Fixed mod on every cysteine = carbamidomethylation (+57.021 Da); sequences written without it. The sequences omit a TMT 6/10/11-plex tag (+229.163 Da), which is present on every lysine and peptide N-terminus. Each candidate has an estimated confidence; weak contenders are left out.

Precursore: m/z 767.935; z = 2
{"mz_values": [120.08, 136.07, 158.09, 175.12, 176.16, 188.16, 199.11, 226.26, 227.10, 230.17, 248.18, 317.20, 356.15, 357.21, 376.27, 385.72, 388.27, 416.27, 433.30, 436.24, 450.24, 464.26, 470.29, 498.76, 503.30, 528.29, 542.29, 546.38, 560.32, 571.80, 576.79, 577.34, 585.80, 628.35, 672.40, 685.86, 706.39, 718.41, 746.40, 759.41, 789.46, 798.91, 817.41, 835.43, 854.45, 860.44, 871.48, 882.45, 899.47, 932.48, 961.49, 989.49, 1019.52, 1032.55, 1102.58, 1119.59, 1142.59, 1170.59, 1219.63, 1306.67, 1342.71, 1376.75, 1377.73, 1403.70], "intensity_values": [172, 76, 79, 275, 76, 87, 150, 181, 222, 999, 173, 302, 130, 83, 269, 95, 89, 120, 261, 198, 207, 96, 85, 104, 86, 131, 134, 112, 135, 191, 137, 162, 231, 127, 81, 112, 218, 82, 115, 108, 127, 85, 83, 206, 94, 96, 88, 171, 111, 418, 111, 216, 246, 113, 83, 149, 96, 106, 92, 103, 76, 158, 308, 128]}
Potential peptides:
  SVSGWNELGK 99%
Modifications: only the fixed ones
Elemental formula: C63[13C]8H113N15[15N]2O20
Calculated monoisotopic mass: 1533.8557 Da
Explained intensity: 35%
Bond coverage: 9 of 9
From protein: Trinucleotide repeat-containing gene 6A protein (TNRC6A, Q8NDV7)
Order taken from the database: none
Ion assignments: 230.17 tag ion, 317.20 b1+, 376.27 y1+, 433.30 y2+, 989.49 b7+, 1119.59 y8+, 560.32 b4+, 789.46 y5+, 416.27 b2+, 746.40 b5+, 1032.55 y7+, 546.38 y3+, 961.49 a7+, 759.41 p-NH3++, 860.44 b6+, 388.27 a2+, 503.30 b3+, 1102.58 b8+, 718.41 a5+

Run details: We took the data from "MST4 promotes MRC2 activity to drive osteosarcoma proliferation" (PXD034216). The biological material was derived from Homo sapiens. Sample conditions: strain: SaOS-2; material: osteosarcoma cells; tmt mix: MST4 overexpression and empty vector control, three replicates each. Proteolysis: trypsin. Tandem mass spectra were obtained on Orbitrap Fusion by means of HCD fragmentation.